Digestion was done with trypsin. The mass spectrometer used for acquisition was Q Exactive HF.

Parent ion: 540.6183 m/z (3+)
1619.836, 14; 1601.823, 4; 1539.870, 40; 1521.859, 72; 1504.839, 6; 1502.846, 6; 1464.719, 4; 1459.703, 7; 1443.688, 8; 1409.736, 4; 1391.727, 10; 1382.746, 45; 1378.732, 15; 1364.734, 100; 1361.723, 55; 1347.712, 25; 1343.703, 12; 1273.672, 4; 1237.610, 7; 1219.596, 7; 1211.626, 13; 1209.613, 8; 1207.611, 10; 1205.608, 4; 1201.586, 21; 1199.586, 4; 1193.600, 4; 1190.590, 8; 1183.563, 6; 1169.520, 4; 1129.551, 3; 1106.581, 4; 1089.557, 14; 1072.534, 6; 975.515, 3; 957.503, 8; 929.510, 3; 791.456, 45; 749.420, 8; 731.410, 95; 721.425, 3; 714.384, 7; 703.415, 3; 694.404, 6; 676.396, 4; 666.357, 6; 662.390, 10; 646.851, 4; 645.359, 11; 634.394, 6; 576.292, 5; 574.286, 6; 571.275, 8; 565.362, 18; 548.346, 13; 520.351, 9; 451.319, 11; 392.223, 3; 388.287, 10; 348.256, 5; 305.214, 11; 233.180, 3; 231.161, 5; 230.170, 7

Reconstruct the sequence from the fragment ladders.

Since the precursor at m/z 540.6183 has charge 3+, its neutral mass is 1618.833 Da.

y ions, from the C-terminus, starting at water plus a proton (19.018):
y1 451.319: +432.301 = K(+304.21)
y2 565.362: +114.043 = N
y3 694.404: +129.042 = E
y4 791.456: +97.052 = P
Last y ion to whole peptide (MH+): 828.38 = a gap, left open

Beginning at a proton (1.007), read the b ions from the N-terminus:
b2 548.346: +547.339 = a gap (could be R + S, after taking off the terminal +304.21, in either order)
b3 662.390: +114.044 = N
b 1169.520: +507.130 = a gap, left open
Taking water and the last b ion from MH+ leaves 432.31 = K(+304.21)

Between the cleavages of b 662.390 and y 791.456, by the precursor mass: 167.00 = S(+79.97)

From these steps alone: [547.339 Da]NS(+79.97)PENK(+304.21).

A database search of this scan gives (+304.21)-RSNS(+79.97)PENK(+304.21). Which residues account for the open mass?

547.339 Da is (+304.21)-RS, whose residues add up to 547.340.
Its calculated mass is 1618.833 Da, and the precursor gives 1618.833.

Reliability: very strong
Peak identities:
b1 2+	231.161
cleaved tag	305.214
y1	451.319
a2	520.351
b2	548.346
y2	565.362
a3	634.394
b3-NH3	645.359
b3	662.390
y3-H2O	676.396
y3	694.404
b4-H3PO4	731.410
y4	791.456
b6-H3PO4	957.503
b7	1169.520
prec	1619.836